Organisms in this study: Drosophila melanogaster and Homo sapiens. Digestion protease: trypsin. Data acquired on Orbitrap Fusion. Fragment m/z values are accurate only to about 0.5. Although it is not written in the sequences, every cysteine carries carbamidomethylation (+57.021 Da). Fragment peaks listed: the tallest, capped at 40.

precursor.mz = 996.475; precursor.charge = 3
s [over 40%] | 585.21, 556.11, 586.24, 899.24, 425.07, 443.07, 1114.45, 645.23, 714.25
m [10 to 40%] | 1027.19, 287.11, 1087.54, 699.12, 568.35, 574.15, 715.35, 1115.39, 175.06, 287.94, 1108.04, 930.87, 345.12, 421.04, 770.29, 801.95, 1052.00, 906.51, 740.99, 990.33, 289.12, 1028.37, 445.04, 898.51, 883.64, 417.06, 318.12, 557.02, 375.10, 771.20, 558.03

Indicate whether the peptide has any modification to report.
Yes. Modification entry: acetylation on the N-terminus.

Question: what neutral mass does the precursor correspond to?
2986.403 Da, the result of (m/z minus 1.00728) times 3.

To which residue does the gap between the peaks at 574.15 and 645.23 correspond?
The gap equals 71.08 and corresponds to alanine (A), which has a residue mass of 71.04.

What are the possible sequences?
1. (ac)-MLSSLASYLFGSATSDSISQEANPAQNR	near certain, 99%

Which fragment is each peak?
175.06 [y(1)+], 417.06 [y(3)+], 585.21 [y(5)+], 699.12 [y(6)+], 770.29 [y(7)+], 899.24 [y(8)+], 1114.45 [y(10)+], 287.11 [b(2)+], 574.15 [b(5)+], 645.23 [b(6)+], 443.07 [b(4)-H2O+], 556.11 [b(5)-H2O+], 714.25 [b(7)-H2O+], 557.02 [b(5)-H2O+ isotope], 715.35 [b(7)-H2O+ isotope], 1115.39 [y(10)+ isotope]